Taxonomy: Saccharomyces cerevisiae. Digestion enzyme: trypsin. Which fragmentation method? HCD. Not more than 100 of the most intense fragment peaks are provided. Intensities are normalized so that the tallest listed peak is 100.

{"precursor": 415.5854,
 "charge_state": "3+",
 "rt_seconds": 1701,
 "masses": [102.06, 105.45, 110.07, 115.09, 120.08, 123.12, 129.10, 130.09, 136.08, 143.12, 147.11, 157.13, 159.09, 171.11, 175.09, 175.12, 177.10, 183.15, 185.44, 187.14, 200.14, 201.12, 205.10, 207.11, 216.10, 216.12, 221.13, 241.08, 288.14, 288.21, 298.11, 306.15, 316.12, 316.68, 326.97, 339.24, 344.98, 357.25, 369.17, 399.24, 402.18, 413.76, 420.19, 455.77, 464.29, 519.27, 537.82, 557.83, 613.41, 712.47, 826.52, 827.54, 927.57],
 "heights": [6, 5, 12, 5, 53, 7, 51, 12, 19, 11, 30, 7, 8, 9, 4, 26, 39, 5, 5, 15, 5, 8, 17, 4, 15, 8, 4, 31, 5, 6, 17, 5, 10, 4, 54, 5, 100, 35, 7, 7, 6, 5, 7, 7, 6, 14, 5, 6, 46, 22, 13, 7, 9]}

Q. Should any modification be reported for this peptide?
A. None.

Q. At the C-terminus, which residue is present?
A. Residue: lysine (K).

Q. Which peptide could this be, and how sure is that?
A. IGFTNVGAKPLK [0.99]

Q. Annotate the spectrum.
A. 120.08 (immonium F) | 129.10 (y1-H2O) | 613.41 (y6) | 357.25 (y3) | 147.11 (y1) | 712.47 (y7) | 826.52 (y8) | 130.09 (y1-NH3) | 143.12 (a2) | 927.57 (y9) | 171.11 (b2) | 420.19 (internal GFTN) | 455.77 (y9-NH3(2+)) | 464.29 (y9(2+)) | 288.14 (internal GFT-H2O) | 537.82 (y10(2+)) | 306.15 (internal GFT) | 339.24 (y3-H2O) | 413.76 (y8(2+))

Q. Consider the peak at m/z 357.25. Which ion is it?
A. The identity of the m/z 357.25 peak is y3: the last 3 residues (PLK), charge 1+.

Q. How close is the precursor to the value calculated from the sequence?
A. Calculation gives m/z 415.5836, hence an error of +4.4 ppm.

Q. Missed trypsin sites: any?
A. None.

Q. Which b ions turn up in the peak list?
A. b2.